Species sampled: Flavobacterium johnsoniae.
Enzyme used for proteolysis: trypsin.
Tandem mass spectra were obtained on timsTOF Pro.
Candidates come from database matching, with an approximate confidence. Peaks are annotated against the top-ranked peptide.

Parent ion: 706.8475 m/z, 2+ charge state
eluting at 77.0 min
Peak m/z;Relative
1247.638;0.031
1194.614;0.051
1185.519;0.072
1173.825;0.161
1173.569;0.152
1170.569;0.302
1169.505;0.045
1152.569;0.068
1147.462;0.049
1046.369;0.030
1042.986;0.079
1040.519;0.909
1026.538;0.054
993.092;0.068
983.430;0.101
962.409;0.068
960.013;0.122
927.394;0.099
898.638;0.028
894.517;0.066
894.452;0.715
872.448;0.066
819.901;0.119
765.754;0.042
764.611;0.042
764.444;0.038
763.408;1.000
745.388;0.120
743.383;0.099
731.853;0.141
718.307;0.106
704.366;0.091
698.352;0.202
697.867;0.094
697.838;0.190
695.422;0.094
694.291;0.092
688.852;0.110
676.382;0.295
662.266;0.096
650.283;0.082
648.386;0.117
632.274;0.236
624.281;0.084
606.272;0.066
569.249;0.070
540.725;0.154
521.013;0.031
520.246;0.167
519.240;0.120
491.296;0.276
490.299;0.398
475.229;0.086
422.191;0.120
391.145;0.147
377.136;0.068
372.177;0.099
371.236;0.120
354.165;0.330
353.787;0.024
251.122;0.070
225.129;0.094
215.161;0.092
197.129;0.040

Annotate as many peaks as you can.
y4+ at 490.299, y5+ +W at 676.382, y6+ +S at 763.408, y7+ +M at 894.452, y9+ +EF at 1170.569, b3+ +Q[Deamidated]IE at 372.177, b4+ +F at 519.240, b5+ +M at 650.283, y3-H2O+ at 371.236, y6-H2O+ at 745.388, y9-H2O+ at 1152.569, b3-H2O+ at 354.165, b5-H2O+ at 632.274, prec-H2O++ at 697.838

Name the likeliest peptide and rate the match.
Q[Deamidated]IEFMSWTTLR, probability 99%

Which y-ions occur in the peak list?
y4, y5, y6, y7 and y9.

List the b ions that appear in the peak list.
b3, b4 and b5.